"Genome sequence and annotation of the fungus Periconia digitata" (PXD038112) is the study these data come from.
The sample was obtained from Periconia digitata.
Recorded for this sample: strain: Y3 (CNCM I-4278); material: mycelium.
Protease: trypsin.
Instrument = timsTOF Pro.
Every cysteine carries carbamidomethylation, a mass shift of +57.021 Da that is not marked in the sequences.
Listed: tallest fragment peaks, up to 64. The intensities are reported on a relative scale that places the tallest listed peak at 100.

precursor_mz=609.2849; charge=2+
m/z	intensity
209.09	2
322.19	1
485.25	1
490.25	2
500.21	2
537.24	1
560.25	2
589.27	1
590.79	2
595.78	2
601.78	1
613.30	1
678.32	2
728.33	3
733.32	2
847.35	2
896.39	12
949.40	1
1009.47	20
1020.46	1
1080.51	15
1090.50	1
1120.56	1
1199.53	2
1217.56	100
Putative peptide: HAIYQDWER, confident
Molecular formula: C55H76N16O16 | Organism: Periconia digitata | Residues the ladder does not order: W7-R9
Peaks accounted for:
733.32: y(5)
896.39: y(6)
1009.47: y(7)
1080.51: y(8)
322.19: b(3)
485.25: b(4)
613.30: b(5)
728.33: b(6)
1217.56: precursor